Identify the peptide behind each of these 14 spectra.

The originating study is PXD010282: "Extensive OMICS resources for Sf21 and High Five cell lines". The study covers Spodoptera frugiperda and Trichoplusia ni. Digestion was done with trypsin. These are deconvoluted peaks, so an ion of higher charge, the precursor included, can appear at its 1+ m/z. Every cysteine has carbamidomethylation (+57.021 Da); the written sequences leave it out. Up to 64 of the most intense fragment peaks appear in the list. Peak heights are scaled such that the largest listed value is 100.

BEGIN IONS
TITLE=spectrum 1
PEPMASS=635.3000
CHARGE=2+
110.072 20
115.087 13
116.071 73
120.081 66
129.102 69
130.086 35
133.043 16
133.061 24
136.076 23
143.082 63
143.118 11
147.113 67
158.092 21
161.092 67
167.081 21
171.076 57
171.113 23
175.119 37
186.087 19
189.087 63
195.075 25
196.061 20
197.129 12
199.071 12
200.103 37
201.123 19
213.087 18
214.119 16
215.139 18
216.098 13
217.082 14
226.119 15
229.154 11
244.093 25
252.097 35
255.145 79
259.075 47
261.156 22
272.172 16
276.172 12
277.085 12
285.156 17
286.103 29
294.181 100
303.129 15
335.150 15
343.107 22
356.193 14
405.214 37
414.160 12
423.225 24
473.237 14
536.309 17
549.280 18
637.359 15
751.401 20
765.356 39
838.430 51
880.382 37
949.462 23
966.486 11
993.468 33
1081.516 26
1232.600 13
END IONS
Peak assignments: 294.181 -> y2, 129.102 -> y1-H2O, 147.113 -> y1, 161.092 -> a2, 120.081 -> imm F, 189.087 -> b2, 171.076 -> b2-H2O, 838.430 -> y7, 405.214 -> y3-H2O, 130.086 -> y1-NH3, 286.103 -> b3-H2O, 1081.516 -> y9, 423.225 -> y3, 949.462 -> y8-NH3, 751.401 -> y6, 536.309 -> y4, 303.129 -> int. SNT, 637.359 -> y5, 276.172 -> y2-H2O, 414.160 -> b4-H2O, 966.486 -> y8
Peptide call: STDQSNTLEFK
Probability correct: 99%

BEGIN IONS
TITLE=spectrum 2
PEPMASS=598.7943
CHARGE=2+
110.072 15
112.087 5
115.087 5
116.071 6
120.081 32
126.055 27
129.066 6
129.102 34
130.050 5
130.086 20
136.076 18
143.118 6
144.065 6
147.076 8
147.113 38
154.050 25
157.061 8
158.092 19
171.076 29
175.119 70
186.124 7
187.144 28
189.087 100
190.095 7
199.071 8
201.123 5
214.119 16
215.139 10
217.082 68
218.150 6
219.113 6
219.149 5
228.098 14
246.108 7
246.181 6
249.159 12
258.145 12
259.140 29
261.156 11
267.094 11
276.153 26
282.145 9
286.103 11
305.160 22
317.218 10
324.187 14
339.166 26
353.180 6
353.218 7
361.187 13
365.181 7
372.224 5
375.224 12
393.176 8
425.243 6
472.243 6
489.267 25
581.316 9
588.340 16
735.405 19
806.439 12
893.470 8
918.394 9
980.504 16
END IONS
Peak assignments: 189.087 -> a2, 217.082 -> b2, 147.113 -> y1, 129.102 -> y1-H2O, 120.081 -> imm F, 276.153 -> y2, 489.267 -> y4, 130.086 -> y1-NH3, 735.405 -> y6, 214.119 -> int. VN, 588.340 -> y5, 980.504 -> y9, 228.098 -> int. SSA-H2O, 361.187 -> int. FVN, 258.145 -> y2-H2O, 375.224 -> y3, 806.439 -> y7, 286.103 -> b3-H2O, 199.071 -> b2-H2O, 893.470 -> y8, 393.176 -> int. SSAF, 186.124 -> int. VN-CO, 246.108 -> int. SSA, 219.113 -> int. AF, 472.243 -> y4-NH3
Peptide call: SESSAFVNVEK
Probability correct: 99%

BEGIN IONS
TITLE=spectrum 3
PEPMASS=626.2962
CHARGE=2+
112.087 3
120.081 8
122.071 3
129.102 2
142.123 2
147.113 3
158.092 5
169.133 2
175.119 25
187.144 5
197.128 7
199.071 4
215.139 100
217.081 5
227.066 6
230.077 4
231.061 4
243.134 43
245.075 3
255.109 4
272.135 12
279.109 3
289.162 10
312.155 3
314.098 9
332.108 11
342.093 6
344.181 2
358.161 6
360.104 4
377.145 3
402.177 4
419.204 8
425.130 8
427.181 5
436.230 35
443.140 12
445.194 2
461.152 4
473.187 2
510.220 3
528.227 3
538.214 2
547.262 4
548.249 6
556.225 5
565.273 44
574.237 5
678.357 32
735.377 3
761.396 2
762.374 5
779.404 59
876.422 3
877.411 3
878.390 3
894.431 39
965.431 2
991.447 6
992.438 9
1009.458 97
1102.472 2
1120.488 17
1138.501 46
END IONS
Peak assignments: 215.139 -> a2, 1009.458 -> y8, 779.404 -> y6, 1138.501 -> y9, 565.273 -> y4, 243.134 -> b2, 894.431 -> y7, 436.230 -> y3, 678.357 -> y5, 175.119 -> y1, 1120.488 -> y9-H2O, 272.135 -> y2-NH3, 332.108 -> int. DDT, 289.162 -> y2, 992.438 -> y8-NH3, 314.098 -> int. DDT-H2O, 419.204 -> y3-NH3, 120.081 -> imm F, 358.161 -> b3, 227.066 -> int. ED-H2O, 548.249 -> y4-NH3, 342.093 -> int. EDD-H2O, 991.447 -> y8-H2O, 762.374 -> y6-NH3, 574.237 -> b5, 556.225 -> b5-H2O, 158.092 -> y1-NH3, 217.081 -> int. DT, 547.262 -> y4-H2O, 360.104 -> int. EDD, 461.152 -> int. EDDT, 199.071 -> int. DT-H2O, 231.061 -> int. DD, 245.075 -> int. ED, 876.422 -> y7-H2O, 877.411 -> y7-NH3, 112.087 -> imm R-NH3, 344.181 -> int. TIE, 761.396 -> y6-H2O, 473.187 -> b4, 445.194 -> a4
Peptide call: IEDDTIEFNR
Probability correct: 99%

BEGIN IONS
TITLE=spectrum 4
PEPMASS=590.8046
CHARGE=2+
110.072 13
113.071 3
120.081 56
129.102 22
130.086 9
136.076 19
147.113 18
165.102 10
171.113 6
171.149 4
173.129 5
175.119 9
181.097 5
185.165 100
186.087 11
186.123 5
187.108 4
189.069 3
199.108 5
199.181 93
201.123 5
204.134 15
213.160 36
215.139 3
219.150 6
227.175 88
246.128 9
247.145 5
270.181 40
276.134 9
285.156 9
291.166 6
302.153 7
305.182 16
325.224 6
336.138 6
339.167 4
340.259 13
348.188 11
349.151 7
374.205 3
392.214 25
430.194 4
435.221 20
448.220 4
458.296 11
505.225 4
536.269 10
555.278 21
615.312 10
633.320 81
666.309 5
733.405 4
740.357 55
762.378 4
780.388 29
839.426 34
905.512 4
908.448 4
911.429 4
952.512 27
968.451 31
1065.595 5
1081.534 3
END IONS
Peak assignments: 185.165 -> a2, 633.320 -> y7, 120.081 -> imm F, 270.181 -> b3, 213.160 -> b2, 968.451 -> y10, 780.388 -> y8, 129.102 -> y1-H2O, 435.221 -> y5, 147.113 -> y1, 204.134 -> y2, 348.188 -> y4, 615.312 -> y7-H2O, 536.269 -> y6, 130.086 -> y1-NH3, 302.153 -> int. LGM, 291.166 -> y3, 336.138 -> int. GMF, 171.113 -> int. LG, 199.108 -> int. PT, 186.123 -> y2-H2O, 181.097 -> int. PT-H2O, 430.194 -> int. PTSGS, 762.378 -> y8-H2O, 911.429 -> y9, 187.108 -> y2-NH3, 1081.534 -> y11, 189.069 -> int. GM
Peptide call: VLGMFPTSGSGK
Probability correct: 99%

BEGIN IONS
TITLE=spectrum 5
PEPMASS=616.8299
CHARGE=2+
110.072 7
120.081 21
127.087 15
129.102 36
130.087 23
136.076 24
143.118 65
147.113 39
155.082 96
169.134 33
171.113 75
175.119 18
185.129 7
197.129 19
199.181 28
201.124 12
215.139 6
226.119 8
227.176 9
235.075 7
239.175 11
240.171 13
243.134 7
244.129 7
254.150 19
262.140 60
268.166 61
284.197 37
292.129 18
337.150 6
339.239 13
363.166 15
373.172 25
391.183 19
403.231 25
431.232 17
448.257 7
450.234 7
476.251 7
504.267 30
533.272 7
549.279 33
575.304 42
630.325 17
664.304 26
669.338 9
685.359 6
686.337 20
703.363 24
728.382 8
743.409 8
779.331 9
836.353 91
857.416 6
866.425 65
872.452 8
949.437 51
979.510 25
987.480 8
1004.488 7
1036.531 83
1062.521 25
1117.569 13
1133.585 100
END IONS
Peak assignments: 1133.585 -> y10, 155.082 -> int. PG, 1036.531 -> y9, 171.113 -> int. GL, 143.118 -> int. GL-CO, 866.425 -> y7, 268.166 -> int. PGL, 262.140 -> y2, 575.304 -> y5, 147.113 -> y1, 129.102 -> y1-H2O, 169.134 -> a2, 504.267 -> y4, 373.172 -> y3-H2O, 979.510 -> y8, 136.076 -> imm Y, 703.363 -> y6, 130.087 -> y1-NH3, 686.337 -> y6-NH3, 391.183 -> y3, 197.129 -> b2, 254.150 -> b3, 292.129 -> int. YQ, 630.325 -> int. PGLYQA, 431.232 -> int. PGLY, 363.166 -> int. YQA, 127.087 -> int. PG-CO, 243.134 -> int. LE, 476.251 -> int. LYQA, 244.129 -> y2-H2O, 185.129 -> int. AL, 215.139 -> int. LE-CO, 685.359 -> y6-H2O
Peptide call: VPGLYQALEDK
Probability correct: 99%

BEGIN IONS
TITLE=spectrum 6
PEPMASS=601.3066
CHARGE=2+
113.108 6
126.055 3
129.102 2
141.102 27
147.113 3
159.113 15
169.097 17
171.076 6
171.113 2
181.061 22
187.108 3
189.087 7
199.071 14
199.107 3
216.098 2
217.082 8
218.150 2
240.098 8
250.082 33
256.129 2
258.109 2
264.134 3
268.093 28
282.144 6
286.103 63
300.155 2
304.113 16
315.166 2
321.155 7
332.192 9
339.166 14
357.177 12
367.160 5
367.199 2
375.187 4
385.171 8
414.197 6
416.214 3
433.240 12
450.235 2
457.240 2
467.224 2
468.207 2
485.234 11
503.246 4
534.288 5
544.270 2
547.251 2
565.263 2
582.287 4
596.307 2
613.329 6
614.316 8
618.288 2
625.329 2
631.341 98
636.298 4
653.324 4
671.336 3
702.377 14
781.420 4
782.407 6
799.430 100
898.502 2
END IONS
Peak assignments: 799.430 -> y8, 631.341 -> y6, 286.103 -> b3-H2O, 141.102 -> int. PA-CO, 169.097 -> int. PA, 304.113 -> b3, 159.113 -> int. SV-CO, 199.071 -> b2-H2O, 702.377 -> y7, 433.240 -> y4, 485.234 -> int. PTTNA, 332.192 -> y3, 217.082 -> b2, 385.171 -> b4-H2O, 614.316 -> y6-NH3, 189.087 -> a2, 414.197 -> int. PTTN, 282.144 -> int. PTT-H2O, 613.329 -> y6-H2O, 782.407 -> y8-NH3, 534.288 -> y5, 781.420 -> y8-H2O, 582.287 -> int. PAPTTN, 199.107 -> int. PT, 187.108 -> int. SV, 416.214 -> y4-NH3, 147.113 -> y1, 129.102 -> y1-H2O, 218.150 -> y2, 315.166 -> y3-NH3, 300.155 -> int. PTT, 898.502 -> y9, 367.199 -> int. PAPT, 171.113 -> int. PT-CO, 216.098 -> int. TN
Peptide call: ESSVPAPTTNAK
Probability correct: 99%

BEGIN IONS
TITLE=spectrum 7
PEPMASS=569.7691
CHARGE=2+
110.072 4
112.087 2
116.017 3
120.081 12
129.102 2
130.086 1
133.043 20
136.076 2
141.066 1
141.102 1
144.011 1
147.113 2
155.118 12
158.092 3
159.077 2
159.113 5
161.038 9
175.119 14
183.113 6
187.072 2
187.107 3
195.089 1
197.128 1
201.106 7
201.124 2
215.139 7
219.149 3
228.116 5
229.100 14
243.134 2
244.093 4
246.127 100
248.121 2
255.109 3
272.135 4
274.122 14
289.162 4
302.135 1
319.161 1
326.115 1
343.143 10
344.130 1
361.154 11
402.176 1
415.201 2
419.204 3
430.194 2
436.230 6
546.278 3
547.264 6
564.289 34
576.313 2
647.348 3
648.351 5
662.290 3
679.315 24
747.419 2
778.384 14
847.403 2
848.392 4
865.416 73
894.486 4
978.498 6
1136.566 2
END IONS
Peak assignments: 246.127 -> a2, 865.416 -> y7, 564.289 -> y4, 679.315 -> y5, 133.043 -> a1, 274.122 -> b2, 778.384 -> y6, 175.119 -> y1, 120.081 -> imm F, 361.154 -> b3, 343.143 -> b3-H2O, 183.113 -> int. LS-H2O, 547.264 -> y4-NH3, 978.498 -> y8, 436.230 -> y3, 159.113 -> int. SV-CO, 272.135 -> y2-NH3, 244.093 -> int. DQ, 289.162 -> y2, 848.392 -> y7-NH3, 662.290 -> y5-NH3, 187.107 -> int. SV, 419.204 -> y3-NH3, 158.092 -> y1-NH3, 546.278 -> y4-H2O, 847.403 -> y7-H2O, 112.087 -> imm R-NH3, 430.194 -> int. SVDQ, 201.124 -> int. LS, 302.135 -> int. SVD
Peptide call: CLSVDQFNR
Probability correct: 99%

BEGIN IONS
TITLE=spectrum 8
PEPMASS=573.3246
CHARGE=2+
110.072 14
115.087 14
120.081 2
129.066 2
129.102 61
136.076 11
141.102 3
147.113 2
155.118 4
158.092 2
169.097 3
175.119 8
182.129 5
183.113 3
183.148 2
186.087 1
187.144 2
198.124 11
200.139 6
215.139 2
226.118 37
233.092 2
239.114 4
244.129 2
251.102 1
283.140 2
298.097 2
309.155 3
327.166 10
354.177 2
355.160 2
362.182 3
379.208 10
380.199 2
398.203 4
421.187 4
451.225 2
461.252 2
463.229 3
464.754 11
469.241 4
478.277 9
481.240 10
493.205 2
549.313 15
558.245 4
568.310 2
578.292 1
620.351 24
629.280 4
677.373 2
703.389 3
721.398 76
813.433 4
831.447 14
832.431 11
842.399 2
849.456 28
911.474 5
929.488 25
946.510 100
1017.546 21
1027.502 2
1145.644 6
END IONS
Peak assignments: 946.510 -> y9, 721.398 -> y7, 226.118 -> int. PQ, 849.456 -> y8, 929.488 -> y9-NH3, 620.351 -> y6, 1017.546 -> y10, 549.313 -> y5, 831.447 -> y8-H2O, 198.124 -> int. PQ-CO, 464.754 -> y9-H2O 2+, 832.431 -> y8-NH3, 379.208 -> y3, 327.166 -> int. PQT, 478.277 -> y4, 175.119 -> y1, 200.139 -> b2, 1145.644 -> prec, 182.129 -> b2-H2O, 398.203 -> int. APQT, 469.241 -> int. PQTAA, 141.102 -> int. AP-CO, 703.389 -> y7-H2O, 183.113 -> b2-NH3, 362.182 -> y3-NH3, 309.155 -> int. PQT-H2O, 169.097 -> int. AP, 158.092 -> y1-NH3, 244.129 -> int. TAA, 568.310 -> int. PQTAAV, 120.081 -> imm F, 461.252 -> y4-NH3
Peptide call: KAPQTAAVGFR
Probability correct: 99%

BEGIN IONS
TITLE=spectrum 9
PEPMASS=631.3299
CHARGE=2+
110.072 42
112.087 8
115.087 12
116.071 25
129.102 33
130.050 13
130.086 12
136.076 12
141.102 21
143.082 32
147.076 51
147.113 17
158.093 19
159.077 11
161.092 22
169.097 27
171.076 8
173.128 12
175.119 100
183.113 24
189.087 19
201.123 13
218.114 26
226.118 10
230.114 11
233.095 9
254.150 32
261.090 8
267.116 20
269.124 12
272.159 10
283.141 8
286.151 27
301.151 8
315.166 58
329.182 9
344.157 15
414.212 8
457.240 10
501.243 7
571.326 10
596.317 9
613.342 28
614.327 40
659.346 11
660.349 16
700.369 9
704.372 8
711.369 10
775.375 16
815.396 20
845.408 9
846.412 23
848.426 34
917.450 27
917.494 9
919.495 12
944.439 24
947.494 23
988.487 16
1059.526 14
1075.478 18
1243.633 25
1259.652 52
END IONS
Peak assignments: 315.166 -> y3, 147.076 -> y1, 110.072 -> imm H, 848.426 -> b8, 218.114 -> y2, 947.494 -> b9, 130.050 -> y1-NH3, 919.495 -> a9, 711.369 -> b7, 226.118 -> b2-H2O, 301.151 -> b3, 283.141 -> b3-H2O
Peptide call: KDGPAEIHVPAQ
Probability correct: 99%

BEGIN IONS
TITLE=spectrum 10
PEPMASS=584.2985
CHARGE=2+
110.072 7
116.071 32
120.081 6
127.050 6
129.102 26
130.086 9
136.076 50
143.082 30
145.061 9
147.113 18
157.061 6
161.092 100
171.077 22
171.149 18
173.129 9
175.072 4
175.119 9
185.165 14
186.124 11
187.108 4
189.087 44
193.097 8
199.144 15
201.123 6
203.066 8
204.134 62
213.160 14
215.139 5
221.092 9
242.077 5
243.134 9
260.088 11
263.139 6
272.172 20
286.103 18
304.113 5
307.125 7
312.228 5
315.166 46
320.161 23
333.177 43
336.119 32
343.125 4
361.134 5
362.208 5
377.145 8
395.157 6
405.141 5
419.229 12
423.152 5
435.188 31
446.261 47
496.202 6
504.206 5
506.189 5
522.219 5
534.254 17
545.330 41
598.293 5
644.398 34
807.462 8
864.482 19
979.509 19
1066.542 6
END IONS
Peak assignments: 161.092 -> a2, 204.134 -> y2, 136.076 -> imm Y, 446.261 -> y4, 315.166 -> y3-H2O, 189.087 -> b2, 333.177 -> y3, 545.330 -> y5, 644.398 -> y6, 336.119 -> int. DGY, 435.188 -> int. DGYV, 129.102 -> y1-H2O, 320.161 -> int. GYV, 171.077 -> b2-H2O, 979.509 -> y9, 864.482 -> y8, 171.149 -> int. VV-CO, 286.103 -> b3-H2O, 147.113 -> y1, 199.144 -> int. VV, 213.160 -> int. VI, 185.165 -> int. VI-CO, 419.229 -> int. GYVV, 186.124 -> y2-H2O, 260.088 -> int. SDG, 243.134 -> int. IE, 221.092 -> int. GY, 130.086 -> y1-NH3, 203.066 -> int. SD, 193.097 -> int. GY-CO, 807.462 -> y7, 263.139 -> int. YV, 1066.542 -> y10, 215.139 -> int. IE-CO, 423.152 -> int. SDGY, 361.134 -> b4, 362.208 -> int. YVV, 242.077 -> int. SDG-H2O, 304.113 -> b3, 506.189 -> b5-H2O, 312.228 -> int. VVI, 175.072 -> int. SD-CO, 343.125 -> b4-H2O, 187.108 -> y2-NH3
Peptide call: TSDGYVVIEGK
Probability correct: 99%

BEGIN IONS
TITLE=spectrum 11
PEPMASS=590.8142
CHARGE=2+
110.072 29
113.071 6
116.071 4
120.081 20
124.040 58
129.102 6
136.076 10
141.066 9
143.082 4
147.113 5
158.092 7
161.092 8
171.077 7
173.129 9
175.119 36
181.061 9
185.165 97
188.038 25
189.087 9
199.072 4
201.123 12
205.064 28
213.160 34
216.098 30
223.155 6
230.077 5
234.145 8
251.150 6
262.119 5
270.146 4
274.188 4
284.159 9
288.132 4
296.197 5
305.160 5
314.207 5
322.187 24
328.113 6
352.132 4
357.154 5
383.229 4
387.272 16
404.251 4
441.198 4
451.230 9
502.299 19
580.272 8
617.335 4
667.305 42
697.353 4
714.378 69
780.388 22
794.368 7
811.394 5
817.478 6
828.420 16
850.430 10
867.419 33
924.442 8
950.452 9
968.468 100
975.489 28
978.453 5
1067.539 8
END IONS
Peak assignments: 968.468 -> y8, 185.165 -> a2, 667.305 -> y5, 175.119 -> y1, 213.160 -> b2, 867.419 -> y7, 322.187 -> y2, 780.388 -> y6, 120.081 -> imm F, 201.123 -> int. VT, 950.452 -> y8-H2O, 451.230 -> y3, 173.129 -> int. VT-CO, 189.087 -> int. TS, 1067.539 -> y9, 161.092 -> int. TS-CO, 580.272 -> y4, 171.077 -> int. TS-H2O, 158.092 -> y1-NH3, 305.160 -> y2-NH3, 314.207 -> b3, 296.197 -> b3-H2O, 383.229 -> b4-H2O
Peptide call: LVTSLSEEFR
Probability correct: 99%

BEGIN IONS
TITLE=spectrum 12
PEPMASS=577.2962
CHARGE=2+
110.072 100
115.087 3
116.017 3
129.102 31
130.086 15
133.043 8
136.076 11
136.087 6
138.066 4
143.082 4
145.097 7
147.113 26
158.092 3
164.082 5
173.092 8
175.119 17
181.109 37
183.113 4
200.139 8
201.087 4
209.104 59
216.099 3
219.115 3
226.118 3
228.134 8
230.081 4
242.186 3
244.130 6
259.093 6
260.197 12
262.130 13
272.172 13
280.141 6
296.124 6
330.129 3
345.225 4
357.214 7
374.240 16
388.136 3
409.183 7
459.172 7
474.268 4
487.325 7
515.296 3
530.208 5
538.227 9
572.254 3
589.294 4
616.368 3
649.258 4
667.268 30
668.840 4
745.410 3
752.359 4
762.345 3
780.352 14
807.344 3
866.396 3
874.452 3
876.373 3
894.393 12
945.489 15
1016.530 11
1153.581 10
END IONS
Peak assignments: 110.072 -> imm H, 209.104 -> b2, 181.109 -> a2, 129.102 -> y1-H2O, 667.268 -> b6, 147.113 -> y1, 374.240 -> y3, 945.489 -> y8, 130.086 -> y1-NH3, 780.352 -> b7, 262.130 -> b3-H2O, 260.197 -> y2, 894.393 -> b8, 1016.530 -> y9, 1153.581 -> prec, 538.227 -> b5, 228.134 -> int. IN, 173.092 -> int. AE-CO, 200.139 -> int. IN-CO, 357.214 -> y3-NH3, 459.172 -> int. AEEE, 409.183 -> b4, 487.325 -> y4, 280.141 -> b3, 259.093 -> int. EE, 201.087 -> int. AE, 752.359 -> a7, 143.082 -> int. AA, 649.258 -> b6-H2O, 330.129 -> int. AEE, 388.136 -> int. EEE, 242.186 -> y2-H2O, 874.452 -> y7, 745.410 -> y6, 616.368 -> y5, 115.087 -> int. AA-CO, 866.396 -> a8, 762.345 -> b7-H2O
Peptide call: HAAEEEINLK
Probability correct: 99%

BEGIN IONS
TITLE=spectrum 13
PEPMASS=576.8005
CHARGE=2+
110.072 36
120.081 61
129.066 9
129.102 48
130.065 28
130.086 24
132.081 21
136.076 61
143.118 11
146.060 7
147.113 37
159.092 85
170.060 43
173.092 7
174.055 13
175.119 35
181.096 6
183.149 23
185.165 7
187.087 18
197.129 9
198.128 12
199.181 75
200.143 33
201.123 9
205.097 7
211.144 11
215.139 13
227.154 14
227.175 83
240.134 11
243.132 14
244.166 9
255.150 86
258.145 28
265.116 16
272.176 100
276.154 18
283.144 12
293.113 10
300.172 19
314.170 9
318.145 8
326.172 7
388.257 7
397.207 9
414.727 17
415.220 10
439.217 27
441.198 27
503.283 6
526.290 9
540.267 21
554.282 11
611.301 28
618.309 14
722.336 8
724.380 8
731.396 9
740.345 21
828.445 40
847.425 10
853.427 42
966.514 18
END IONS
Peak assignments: 272.176 -> a2, 159.092 -> imm W, 136.076 -> imm Y, 129.102 -> y1-H2O, 853.427 -> y7, 147.113 -> y1, 611.301 -> y5, 258.145 -> y2-H2O, 439.217 -> y3, 130.086 -> y1-NH3, 540.267 -> y4, 740.345 -> y6, 300.172 -> b2, 276.154 -> y2, 966.514 -> y8, 415.220 -> int. LEAT, 314.170 -> int. LEA, 722.336 -> y6-H2O
Peptide call: WLLEATYEK
Probability correct: 99%

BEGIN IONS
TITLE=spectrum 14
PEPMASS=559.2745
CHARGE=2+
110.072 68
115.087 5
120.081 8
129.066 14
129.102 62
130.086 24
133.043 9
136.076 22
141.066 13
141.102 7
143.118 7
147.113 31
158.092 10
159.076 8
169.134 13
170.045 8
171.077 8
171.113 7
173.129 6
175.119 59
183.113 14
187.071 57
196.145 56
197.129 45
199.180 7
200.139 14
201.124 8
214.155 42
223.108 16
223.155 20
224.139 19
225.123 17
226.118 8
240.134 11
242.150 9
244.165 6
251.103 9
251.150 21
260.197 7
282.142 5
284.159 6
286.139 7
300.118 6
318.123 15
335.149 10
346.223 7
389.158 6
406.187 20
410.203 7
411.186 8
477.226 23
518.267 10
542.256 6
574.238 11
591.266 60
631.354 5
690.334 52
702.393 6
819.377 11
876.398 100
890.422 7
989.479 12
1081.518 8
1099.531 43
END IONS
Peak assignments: 876.398 -> y8, 591.266 -> y5, 175.119 -> y1, 187.071 -> int. GE, 690.334 -> y6, 214.155 -> a2, 477.226 -> y4, 406.187 -> y3, 224.139 -> b2-H2O, 225.123 -> b2-NH3, 318.123 -> y2-NH3, 989.479 -> y9, 574.238 -> y5-NH3, 819.377 -> y7, 158.092 -> y1-NH3, 335.149 -> y2, 242.150 -> b2, 133.043 -> imm C(cam), 411.186 -> b4-NH3, 159.076 -> int. GE-CO, 143.118 -> int. LG-CO, 410.203 -> b4-H2O, 171.113 -> int. LG, 286.139 -> int. GEV, 389.158 -> y3-NH3, 282.142 -> b3-NH3
Peptide call: QLGEVNAACR
Probability correct: 99%